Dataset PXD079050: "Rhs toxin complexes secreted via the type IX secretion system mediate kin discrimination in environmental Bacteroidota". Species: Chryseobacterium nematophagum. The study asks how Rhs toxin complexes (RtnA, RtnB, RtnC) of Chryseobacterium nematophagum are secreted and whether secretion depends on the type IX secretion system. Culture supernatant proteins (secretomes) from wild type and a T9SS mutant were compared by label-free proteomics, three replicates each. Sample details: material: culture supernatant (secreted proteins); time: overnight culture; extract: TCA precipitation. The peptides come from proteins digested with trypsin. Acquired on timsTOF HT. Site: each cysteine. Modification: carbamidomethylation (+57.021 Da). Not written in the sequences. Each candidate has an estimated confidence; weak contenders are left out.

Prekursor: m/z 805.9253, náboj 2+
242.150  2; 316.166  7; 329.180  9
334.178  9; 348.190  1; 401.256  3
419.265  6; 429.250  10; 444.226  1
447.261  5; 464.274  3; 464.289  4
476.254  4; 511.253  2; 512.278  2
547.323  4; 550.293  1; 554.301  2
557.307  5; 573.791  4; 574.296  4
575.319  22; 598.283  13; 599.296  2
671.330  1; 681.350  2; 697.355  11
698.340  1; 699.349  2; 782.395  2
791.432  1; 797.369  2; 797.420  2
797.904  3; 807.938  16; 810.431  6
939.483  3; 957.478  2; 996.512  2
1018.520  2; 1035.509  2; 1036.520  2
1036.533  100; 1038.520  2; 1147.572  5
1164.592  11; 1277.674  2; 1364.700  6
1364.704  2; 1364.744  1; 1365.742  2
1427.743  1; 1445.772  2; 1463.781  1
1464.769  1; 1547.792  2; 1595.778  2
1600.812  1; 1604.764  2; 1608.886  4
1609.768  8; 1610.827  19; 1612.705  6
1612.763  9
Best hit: FVSLQPEIVSYNSK (0.99)
Intensity explained: 66%
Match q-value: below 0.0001
Protein: Ecotin (D1632_08675, A0A3M7LAA9)
Protein positions: 119-132
Taxon: Chryseobacterium nematophagum
Neutral mass: 1609.836 Da
Interpreted peaks:
1036.53  y9
575.32  b5
598.28  y5
697.36  y6
1164.59  y10
429.25  b4-H2O
334.18  b3
329.18  SLQ internal
316.17  b3-H2O
419.27  a4
810.43  y7
1147.57  y10-NH3
557.31  b5-H2O
447.26  b4
547.32  a5
574.30  y10-NH3 2+
573.79  y10-H2O 2+
939.48  y8
1364.70  y12
797.42  precursor-NH3 2+
511.25  y4
1277.67  y11
242.15  LQ internal
1018.52  y9-H2O
1445.77  y13-H2O
1463.78  y13
348.19  y3